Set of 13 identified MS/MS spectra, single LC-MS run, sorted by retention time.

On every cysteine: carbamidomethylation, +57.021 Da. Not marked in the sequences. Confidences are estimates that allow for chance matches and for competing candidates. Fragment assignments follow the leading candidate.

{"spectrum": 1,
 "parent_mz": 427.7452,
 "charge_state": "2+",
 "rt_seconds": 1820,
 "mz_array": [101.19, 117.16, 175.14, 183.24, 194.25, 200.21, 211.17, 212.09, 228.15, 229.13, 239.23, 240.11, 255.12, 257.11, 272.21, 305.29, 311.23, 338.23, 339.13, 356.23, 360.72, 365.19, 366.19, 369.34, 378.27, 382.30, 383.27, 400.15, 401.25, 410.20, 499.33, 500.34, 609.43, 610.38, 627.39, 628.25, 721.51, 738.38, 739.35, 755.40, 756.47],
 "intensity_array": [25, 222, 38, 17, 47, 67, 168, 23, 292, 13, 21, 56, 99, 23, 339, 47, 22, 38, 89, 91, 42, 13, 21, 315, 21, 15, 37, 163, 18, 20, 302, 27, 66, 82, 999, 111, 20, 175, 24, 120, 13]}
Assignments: 627.39 is y5 | 272.21 is y2 | 499.33 is y4 | 228.15 is b2 | 738.38 is y6-NH3 | 211.17 is b2-NH3 | 400.15 is y3 | 755.40 is y6 | 628.25 is y5 iso1 | 255.12 is y2-NH3 | 356.23 is b3 | 339.13 is b3-NH3 | 610.38 is y5-NH3 | 200.21 is a2 | 609.43 is y5-H2O | 338.23 is b3-H2O | 175.14 is y1 | 383.27 is y3-NH3 | 500.34 is y4 iso1 | 739.35 is y6-NH3 iso1 | 378.27 is y6²⁺ | 401.25 is y3 iso1 | 756.47 is y6 iso1
Top candidate: VQQVQPR, confident
Modified residues: none
Monoisotopic mass: 853.4770 Da
Neutral mass: 853.476 Da

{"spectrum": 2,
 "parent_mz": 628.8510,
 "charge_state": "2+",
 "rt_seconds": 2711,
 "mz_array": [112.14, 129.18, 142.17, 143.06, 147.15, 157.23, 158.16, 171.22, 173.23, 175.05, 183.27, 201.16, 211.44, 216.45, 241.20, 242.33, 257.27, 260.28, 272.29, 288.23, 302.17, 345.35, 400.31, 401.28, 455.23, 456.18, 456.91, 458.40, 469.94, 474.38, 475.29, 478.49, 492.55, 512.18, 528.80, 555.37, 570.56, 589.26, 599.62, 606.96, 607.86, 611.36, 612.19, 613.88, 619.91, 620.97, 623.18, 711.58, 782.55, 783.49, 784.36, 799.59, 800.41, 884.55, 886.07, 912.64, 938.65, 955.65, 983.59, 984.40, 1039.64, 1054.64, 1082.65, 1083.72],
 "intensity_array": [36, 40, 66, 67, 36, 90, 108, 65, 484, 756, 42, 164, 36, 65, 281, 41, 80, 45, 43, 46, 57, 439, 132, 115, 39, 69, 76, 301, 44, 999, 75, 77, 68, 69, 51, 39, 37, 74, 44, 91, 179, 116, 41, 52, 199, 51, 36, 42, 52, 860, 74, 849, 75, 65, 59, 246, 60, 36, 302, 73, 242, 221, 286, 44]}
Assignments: 474.38 is y4 | 783.49 is b7 | 799.59 is y7 | 175.05 is y1 | 173.23 is a2 | 345.35 is y3 | 983.59 is b9 | 458.40 is b4 | 1082.65 is b10 | 912.64 is b8 | 1039.64 is y9-NH3 | 1054.64 is a10 | 619.91 is precursor-H2O²⁺ | 201.16 is b2 | 400.31 is y7²⁺ | 158.16 is y1-NH3 | 157.23 is y1-H2O | 257.27 is y2-NH3 | 478.49 is y8²⁺ | 475.29 is y4 iso1 | 800.41 is y7 iso1 | 784.36 is b7 iso1 | 984.40 is b9 iso1 | 884.55 is a8 | 938.65 is y8-NH3 | 302.17 is b3 | 782.55 is y7-NH3 | 1083.72 is b10 iso1 | 183.27 is b2-H2O | 555.37 is b5
Top candidate: SITRPLDEAVR, confident
Modified residues: none
Monoisotopic mass: 1255.6884 Da
Neutral mass: 1255.687 Da

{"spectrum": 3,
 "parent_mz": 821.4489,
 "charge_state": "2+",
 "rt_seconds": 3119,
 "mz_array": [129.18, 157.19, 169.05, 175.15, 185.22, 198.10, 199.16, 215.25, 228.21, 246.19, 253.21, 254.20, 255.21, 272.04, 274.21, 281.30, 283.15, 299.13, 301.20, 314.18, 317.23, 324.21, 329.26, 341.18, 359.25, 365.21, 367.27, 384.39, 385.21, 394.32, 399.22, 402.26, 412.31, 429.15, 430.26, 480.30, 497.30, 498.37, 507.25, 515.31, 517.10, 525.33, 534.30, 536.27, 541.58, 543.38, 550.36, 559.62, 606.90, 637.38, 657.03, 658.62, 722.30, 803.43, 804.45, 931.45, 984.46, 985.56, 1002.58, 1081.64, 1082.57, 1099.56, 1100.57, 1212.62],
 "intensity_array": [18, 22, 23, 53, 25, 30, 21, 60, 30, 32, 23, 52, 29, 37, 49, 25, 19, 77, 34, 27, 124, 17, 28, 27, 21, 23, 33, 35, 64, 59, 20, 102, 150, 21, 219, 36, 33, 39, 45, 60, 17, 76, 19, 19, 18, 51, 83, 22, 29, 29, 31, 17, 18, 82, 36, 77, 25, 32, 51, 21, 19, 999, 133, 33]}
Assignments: 1099.56 is y12 | 430.26 is b5 | 412.31 is b5-H2O | 1100.57 is y12 iso1 | 402.26 is a5 | 550.36 is y12²⁺ | 803.43 is y8 | 931.45 is y10 | 525.33 is b6-H2O | 515.31 is a6 | 215.25 is b2 | 175.15 is y1 | 254.20 is b3-H2O | 1002.58 is y11 | 543.38 is b6 | 272.04 is b3 | 804.45 is y8 iso1 | 1212.62 is y13 | 985.56 is y11-NH3 | 606.90 is y13²⁺ | 341.18 is b4-H2O | 984.46 is y11-H2O | 157.19 is y1-H2O | 1081.64 is y12-H2O | 359.25 is b4
Top candidate: LTGSAIPAGAGTQAASLR, confident
Modified residues: none
Monoisotopic mass: 1640.8846 Da
Neutral mass: 1640.883 Da

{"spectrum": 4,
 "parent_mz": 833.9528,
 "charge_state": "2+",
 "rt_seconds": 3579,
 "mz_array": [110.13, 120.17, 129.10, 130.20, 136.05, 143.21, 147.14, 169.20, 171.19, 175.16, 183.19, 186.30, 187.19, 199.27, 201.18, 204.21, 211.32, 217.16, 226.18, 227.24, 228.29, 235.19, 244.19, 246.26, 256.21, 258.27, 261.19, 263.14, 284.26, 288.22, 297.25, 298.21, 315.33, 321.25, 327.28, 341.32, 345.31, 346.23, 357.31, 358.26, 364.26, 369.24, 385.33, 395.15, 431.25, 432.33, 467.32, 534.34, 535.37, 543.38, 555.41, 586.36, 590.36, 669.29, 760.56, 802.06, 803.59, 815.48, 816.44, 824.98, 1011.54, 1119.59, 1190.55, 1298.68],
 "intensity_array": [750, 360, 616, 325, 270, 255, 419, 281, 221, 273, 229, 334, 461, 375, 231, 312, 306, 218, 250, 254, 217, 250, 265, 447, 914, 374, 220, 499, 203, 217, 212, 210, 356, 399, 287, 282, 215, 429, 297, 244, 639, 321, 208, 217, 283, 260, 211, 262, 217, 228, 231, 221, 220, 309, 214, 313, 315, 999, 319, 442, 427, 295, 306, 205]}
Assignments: 815.48 is y7 | 256.21 is b3 | 129.10 is y1-H2O | 824.98 is precursor-H2O²⁺ | 1011.54 is y9 | 147.14 is y1 | 369.24 is b4 | 816.44 is y7 iso1 | 357.31 is y3-NH3 | 341.32 is a4 | 244.19 is y2-NH3 | 143.21 is b2 | 555.41 is b6 | 261.19 is y2 | 590.36 is y5 | 1298.68 is y12
Top candidate: AALIADTPVPQSELNK, confident
Modified residues: none
Monoisotopic mass: 1665.8938 Da
Neutral mass: 1665.891 Da

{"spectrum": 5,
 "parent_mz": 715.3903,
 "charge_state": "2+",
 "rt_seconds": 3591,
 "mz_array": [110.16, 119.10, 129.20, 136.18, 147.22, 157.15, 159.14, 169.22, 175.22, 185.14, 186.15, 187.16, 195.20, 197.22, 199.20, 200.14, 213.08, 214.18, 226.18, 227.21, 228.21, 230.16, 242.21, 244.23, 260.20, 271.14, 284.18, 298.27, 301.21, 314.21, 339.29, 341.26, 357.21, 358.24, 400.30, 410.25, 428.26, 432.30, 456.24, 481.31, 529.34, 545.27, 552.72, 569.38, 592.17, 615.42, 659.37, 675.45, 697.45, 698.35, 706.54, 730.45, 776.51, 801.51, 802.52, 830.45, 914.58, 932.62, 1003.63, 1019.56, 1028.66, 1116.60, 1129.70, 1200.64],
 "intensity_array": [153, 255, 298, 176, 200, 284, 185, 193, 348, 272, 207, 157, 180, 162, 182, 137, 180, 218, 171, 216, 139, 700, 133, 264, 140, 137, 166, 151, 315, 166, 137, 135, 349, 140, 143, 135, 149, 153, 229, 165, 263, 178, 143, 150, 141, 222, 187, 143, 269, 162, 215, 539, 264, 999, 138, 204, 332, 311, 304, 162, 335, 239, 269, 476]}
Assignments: 801.51 is y8 | 230.16 is b2 | 730.45 is y7 | 1200.64 is y12 | 175.22 is y1 | 1028.66 is y10 | 914.58 is y9 | 301.21 is b3 | 157.15 is y1-H2O | 1129.70 is y11 | 706.54 is precursor-H2O²⁺ | 659.37 is y6 | 213.08 is b2-NH3 | 545.27 is y5 | 284.18 is b3-NH3 | 432.30 is y4 | 802.52 is y8 iso1
Top candidate: TQATNLAANLSAVR, confident
Modified residues: none
Monoisotopic mass: 1428.7685 Da
Neutral mass: 1428.766 Da

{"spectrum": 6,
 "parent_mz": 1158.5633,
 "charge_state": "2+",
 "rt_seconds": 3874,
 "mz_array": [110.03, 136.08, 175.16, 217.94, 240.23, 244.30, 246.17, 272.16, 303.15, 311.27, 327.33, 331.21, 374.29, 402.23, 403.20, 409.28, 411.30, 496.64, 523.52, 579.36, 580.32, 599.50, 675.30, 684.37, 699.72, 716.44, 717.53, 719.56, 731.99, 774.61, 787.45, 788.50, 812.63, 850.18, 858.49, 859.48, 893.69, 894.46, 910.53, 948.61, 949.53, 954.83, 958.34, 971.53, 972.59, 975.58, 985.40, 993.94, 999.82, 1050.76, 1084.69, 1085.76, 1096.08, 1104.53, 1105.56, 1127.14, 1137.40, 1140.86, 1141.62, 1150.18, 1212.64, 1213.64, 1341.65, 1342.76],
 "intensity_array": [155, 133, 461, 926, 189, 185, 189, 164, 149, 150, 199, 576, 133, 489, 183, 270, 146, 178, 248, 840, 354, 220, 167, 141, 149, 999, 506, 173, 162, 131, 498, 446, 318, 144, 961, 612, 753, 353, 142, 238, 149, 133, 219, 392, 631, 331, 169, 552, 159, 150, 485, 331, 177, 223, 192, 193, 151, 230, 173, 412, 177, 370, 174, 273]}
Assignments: 716.44 is y6 | 858.49 is y8 | 579.36 is y5 | 893.69 is y16²⁺ | 859.48 is y8 iso1 | 331.21 is b3 | 993.94 is y18²⁺ | 717.53 is y6 iso1 | 787.45 is y7 | 402.23 is b4 | 1084.69 is y10 | 175.16 is y1 | 971.53 is y9 | 580.32 is y5 iso1 | 975.58 is b9 | 1085.76 is y10 iso1 | 409.28 is y3 | 1104.53 is b10 | 1105.56 is b10 iso1 | 246.17 is y2 | 403.20 is b4 iso1 | 1212.64 is y11 | 1341.65 is y12 | 110.03 is imm. H | 303.15 is a3 | 374.29 is a4 | 136.08 is imm. Y | 774.61 is y14-H2O²⁺
Top candidate: GCIAEYGSHEQLIAAHGLYAR, confident
Modified residues: only the fixed ones
Monoisotopic mass: 2315.1117 Da
Neutral mass: 2315.112 Da

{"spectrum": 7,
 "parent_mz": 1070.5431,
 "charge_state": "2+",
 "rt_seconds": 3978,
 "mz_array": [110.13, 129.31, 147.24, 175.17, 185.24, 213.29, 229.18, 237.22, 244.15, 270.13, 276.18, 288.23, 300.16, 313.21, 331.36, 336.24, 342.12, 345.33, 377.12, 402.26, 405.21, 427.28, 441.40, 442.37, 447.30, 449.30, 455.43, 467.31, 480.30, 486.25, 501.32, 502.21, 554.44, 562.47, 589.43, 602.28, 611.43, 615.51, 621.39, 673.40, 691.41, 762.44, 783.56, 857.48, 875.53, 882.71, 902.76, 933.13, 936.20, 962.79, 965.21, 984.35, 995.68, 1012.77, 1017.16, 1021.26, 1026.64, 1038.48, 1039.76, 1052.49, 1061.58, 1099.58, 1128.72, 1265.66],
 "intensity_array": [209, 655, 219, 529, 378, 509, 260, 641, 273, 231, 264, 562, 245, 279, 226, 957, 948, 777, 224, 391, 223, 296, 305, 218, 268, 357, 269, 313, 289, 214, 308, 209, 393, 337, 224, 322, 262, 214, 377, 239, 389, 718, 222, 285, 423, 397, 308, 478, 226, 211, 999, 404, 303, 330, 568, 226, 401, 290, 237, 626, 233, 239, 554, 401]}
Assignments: 336.24 is b3 | 345.33 is y3 | 762.44 is b7 | 237.22 is b2 | 288.23 is y2 | 1128.72 is y10 | 175.17 is y1 | 875.53 is b8 | 1265.66 is y11 | 554.44 is b5 | 691.41 is b6 | 621.39 is y5 | 449.30 is b4-H2O | 467.31 is b4 | 857.48 is b8-H2O | 673.40 is b6-H2O | 1061.58 is precursor-H2O²⁺ | 1021.26 is y18²⁺ | 110.13 is imm. H
Top candidate: VHVMSHALHYGTSVFEGIR, confident
Modified residues: none
Monoisotopic mass: 2139.0684 Da
Neutral mass: 2139.072 Da

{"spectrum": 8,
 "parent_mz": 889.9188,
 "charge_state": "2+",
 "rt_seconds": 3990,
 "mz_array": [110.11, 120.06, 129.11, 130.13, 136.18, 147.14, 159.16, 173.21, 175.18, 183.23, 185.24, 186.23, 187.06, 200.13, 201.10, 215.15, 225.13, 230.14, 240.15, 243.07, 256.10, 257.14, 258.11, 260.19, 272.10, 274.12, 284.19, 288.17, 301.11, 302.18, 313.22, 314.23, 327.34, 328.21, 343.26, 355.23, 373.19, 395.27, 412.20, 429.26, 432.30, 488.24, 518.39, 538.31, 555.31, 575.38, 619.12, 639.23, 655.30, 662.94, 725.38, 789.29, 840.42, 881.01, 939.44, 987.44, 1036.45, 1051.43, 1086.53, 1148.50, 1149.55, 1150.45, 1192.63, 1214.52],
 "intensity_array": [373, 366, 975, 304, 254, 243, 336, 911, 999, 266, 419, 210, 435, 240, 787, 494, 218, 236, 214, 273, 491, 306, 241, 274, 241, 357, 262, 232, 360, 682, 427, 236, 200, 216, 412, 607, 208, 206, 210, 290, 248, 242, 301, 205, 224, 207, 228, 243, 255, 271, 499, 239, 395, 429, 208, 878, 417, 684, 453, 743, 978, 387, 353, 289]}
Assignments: 175.18 is y1 | 173.21 is a2 | 201.10 is b2 | 1051.43 is y8 | 302.18 is b3 | 355.23 is b4-H2O | 881.01 is precursor-H2O²⁺ | 1150.45 is y9 | 110.11 is imm. H | 120.06 is imm. F | 274.12 is a3 | 183.23 is b2-H2O | 284.19 is b3-H2O | 789.29 is y6 | 619.12 is y4 | 373.19 is b4
Top candidate: TVTAQQVFDAVCHM[Oxidation]R, probable
Modified residues: oxidation on M14
Monoisotopic mass: 1777.8240 Da
Neutral mass: 1777.823 Da

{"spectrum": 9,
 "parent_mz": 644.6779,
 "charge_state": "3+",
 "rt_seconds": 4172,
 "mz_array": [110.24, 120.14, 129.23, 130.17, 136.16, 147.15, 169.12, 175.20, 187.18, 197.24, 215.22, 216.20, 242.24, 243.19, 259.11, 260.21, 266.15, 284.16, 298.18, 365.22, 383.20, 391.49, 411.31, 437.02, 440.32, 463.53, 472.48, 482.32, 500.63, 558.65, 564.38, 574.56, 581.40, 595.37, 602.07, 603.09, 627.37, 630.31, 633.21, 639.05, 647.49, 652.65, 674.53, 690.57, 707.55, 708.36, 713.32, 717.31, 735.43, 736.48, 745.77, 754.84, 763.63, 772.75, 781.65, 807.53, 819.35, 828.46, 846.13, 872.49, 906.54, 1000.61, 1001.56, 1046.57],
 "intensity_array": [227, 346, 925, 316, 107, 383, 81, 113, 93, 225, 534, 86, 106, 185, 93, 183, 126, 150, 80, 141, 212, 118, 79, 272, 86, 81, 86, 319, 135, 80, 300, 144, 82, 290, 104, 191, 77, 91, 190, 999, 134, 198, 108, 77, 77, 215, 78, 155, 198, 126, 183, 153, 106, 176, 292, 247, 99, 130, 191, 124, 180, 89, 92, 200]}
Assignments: 639.05 is precursor-H2O³⁺ | 129.23 is y1-H2O | 215.22 is a2 | 147.15 is y1 | 120.14 is imm. F | 482.32 is b4-H2O | 564.38 is y15³⁺ | 781.65 is y14²⁺ | 437.02 is y7²⁺ | 110.24 is imm. H | 652.65 is y12²⁺ | 735.43 is y6 | 603.09 is y11²⁺ | 243.19 is b2 | 260.21 is y2 | 717.31 is y13²⁺ or y6-H2O | 574.56 is y10²⁺ | 647.49 is b12-H2O²⁺ | 872.49 is y7 | 763.63 is b14²⁺ | 242.24 is y2-H2O | 1000.61 is y9 | 472.48 is y8²⁺ | 713.32 is b13²⁺
Top candidate: ELKEEVGFGAHNLTFLK, confident
Modified residues: none
Monoisotopic mass: 1931.0153 Da
Neutral mass: 1931.012 Da

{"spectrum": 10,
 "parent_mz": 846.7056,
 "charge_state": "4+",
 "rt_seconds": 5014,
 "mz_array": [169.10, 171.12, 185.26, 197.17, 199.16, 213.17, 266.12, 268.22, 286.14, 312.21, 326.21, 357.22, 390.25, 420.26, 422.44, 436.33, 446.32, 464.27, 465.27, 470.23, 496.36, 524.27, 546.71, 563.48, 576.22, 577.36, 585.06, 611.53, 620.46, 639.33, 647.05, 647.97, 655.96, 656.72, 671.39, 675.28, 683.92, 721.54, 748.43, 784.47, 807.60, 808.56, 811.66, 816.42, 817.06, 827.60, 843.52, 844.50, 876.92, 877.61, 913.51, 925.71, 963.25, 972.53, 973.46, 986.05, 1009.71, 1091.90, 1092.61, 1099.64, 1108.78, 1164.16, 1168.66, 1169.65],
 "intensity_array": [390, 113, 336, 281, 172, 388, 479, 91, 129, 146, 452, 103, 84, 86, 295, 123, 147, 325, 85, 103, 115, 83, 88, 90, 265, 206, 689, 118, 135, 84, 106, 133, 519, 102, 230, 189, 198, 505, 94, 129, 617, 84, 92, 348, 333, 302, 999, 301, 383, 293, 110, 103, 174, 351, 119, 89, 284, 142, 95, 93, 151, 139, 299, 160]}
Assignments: 843.52 is y9 | 585.06 is y12²⁺ or b16³⁺ | 807.60 is y17-H2O²⁺ or b7 | 655.96 is b12²⁺ | 721.54 is b13²⁺ | 876.92 is b16²⁺ | 972.53 is y10 | 816.42 is y17²⁺ | 827.60 is b15²⁺ | 844.50 is y9 iso1 | 1168.66 is y12 | 422.44 is y9²⁺ | 1009.71 is b19²⁺ | 576.22 is y6 | 683.92 is y14²⁺ | 675.28 is y7 | 1169.65 is y12 iso1 | 1108.78 is b21²⁺ | 620.46 is b11²⁺ | 973.46 is y10 iso1 | 496.36 is b9²⁺ | 925.71 is b17²⁺ | 1092.61 is b10 | 1099.64 is b21-H2O²⁺ | 268.22 is b2-NH3 | 546.71 is b10²⁺ | 390.25 is y4 | 639.33 is b5
Top candidate: KRPEQPALATFAMPDVPPAPTPVEPAVSVATAK, confident
Modified residues: none
Monoisotopic mass: 3382.7959 Da
Neutral mass: 3382.793 Da

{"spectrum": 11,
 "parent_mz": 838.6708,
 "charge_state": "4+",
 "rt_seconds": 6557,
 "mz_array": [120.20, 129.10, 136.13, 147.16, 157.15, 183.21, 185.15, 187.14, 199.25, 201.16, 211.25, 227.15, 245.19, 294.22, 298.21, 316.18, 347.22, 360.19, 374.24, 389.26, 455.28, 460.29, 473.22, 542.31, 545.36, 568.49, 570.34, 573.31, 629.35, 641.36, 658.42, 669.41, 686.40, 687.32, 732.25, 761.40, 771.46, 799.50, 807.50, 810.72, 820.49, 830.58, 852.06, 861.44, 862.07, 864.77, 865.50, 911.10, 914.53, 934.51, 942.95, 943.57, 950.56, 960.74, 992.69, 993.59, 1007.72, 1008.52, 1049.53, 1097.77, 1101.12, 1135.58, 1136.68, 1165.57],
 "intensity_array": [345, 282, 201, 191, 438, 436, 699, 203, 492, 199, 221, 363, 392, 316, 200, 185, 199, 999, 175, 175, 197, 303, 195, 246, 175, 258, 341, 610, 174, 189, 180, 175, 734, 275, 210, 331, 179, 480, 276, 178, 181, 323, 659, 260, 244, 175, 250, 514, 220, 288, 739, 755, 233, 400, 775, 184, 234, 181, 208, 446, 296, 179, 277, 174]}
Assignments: 992.69 is y17²⁺ | 942.95 is y16²⁺ | 686.40 is b6 | 852.06 is y22³⁺ | 573.31 is b5 | 199.25 is a2 | 799.50 is b7 | 1097.77 is y19²⁺ | 227.15 is b2 | 120.20 is imm. F | 294.22 is y2 | 129.10 is y1-H2O | 807.50 is y13²⁺ | 687.32 is b6 iso1 | 914.53 is y15²⁺ | 1049.53 is y18²⁺ | 298.21 is b3 | 147.16 is y1 | 658.42 is a6 | 771.46 is a7 | 629.35 is y16³⁺
Top candidate: IIACDLLPM[Oxidation]DPIVGVDFLQGDFRDELVM[Oxidation]K, confident
Modified residues: oxidation on M9 and oxidation on M28
Monoisotopic mass: 3350.6601 Da
Neutral mass: 3350.654 Da

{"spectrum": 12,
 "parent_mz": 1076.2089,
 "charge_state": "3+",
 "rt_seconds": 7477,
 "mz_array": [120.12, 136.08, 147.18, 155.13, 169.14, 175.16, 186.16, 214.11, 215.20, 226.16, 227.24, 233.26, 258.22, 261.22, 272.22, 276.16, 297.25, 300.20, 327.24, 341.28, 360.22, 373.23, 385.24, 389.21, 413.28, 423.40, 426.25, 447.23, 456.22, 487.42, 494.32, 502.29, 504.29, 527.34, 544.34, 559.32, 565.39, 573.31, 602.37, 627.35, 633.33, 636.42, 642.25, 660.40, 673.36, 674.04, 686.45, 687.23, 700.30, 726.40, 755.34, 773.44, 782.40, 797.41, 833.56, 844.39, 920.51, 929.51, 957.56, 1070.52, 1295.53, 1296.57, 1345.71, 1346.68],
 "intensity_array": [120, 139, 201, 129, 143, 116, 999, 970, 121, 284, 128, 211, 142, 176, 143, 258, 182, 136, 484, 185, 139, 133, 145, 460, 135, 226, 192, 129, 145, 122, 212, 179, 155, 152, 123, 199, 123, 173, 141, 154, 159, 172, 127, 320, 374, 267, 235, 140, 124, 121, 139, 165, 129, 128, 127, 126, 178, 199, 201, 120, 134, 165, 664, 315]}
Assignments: 186.16 is a2 | 214.11 is b2 | 1345.71 is y13 | 327.24 is b3 | 389.21 is y3 | 673.36 is y13²⁺ | 660.40 is y6 | 1346.68 is y13 iso1 | 276.16 is y2 | 147.18 is y1 | 559.32 is y5 | 502.29 is y4 | 920.51 is y8 | 773.44 is y7 | 602.37 is b5 | 120.12 is imm. F | 1070.52 is precursor-H2O³⁺
Top candidate: NVICDIDGVLM[Oxidation]HDNVAVPGAAEFLTGILEK, probable
Modified residues: oxidation on M11
Monoisotopic mass: 3225.6050 Da
Neutral mass: 3225.605 Da

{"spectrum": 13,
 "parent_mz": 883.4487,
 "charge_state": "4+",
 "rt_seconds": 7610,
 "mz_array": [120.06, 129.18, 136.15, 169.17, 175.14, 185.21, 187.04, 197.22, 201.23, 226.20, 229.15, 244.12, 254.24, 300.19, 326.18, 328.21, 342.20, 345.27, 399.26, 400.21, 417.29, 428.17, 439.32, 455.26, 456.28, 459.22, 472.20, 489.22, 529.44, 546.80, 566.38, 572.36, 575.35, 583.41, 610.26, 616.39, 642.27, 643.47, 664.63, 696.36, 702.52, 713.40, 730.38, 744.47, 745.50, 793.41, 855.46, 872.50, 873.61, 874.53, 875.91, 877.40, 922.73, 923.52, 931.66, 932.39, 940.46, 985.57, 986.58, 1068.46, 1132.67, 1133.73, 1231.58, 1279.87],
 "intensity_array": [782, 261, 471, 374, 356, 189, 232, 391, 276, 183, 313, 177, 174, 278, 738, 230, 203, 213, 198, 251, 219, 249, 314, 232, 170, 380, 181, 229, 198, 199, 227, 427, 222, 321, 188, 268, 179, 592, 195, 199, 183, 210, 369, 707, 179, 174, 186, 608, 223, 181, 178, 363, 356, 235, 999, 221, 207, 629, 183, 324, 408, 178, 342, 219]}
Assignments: 931.66 is y17²⁺ | 120.06 is imm. F | 744.47 is y7 | 985.57 is y9 | 872.50 is y8 | 643.47 is y6 | 136.15 is imm. Y | 572.36 is y5 | 1132.67 is y10 | 459.22 is y4 | 175.14 is y1 | 1231.58 is b11 | 1068.46 is b10 | 129.18 is b2 | 400.21 is a5 | 428.17 is b5 | 328.21 is y3-NH3 | 873.61 is y8 iso1 | 575.35 is b6 | 1279.87 is y11 | 345.27 is y3 | 940.46 is b9 | 855.46 is y8-NH3 | 986.58 is y9 iso1 | 745.50 is y7 iso1 | 1133.73 is y10 iso1 | 793.41 is b8
Top candidate: AGEGIFM[Oxidation]AFQYPVEIPGVSNQFFLQTALNAVR, confident
Modified residues: oxidation on M7
Monoisotopic mass: 3529.7704 Da
Neutral mass: 3529.766 Da

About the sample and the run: The study asks whether mass spectrometry can characterise the proteome of the giant Salmonella phage SPN3US during liquid infection of Salmonella Typhimurium. Cultures were infected with phage or mock-infected with buffer and sampled at several time points after infection. Whole-cell proteins were separated by SDS-PAGE and each lane was cut into slices for LC-MS/MS. The sample: organism: Salmonella enterica serovar Typhimurium; material: cells; medium: M9CA medium with glucose. Cleavage enzyme: trypsin. Instrument used: Orbitrap Fusion Lumos. Fragment masses are of low resolution, good to about 0.5 m/z.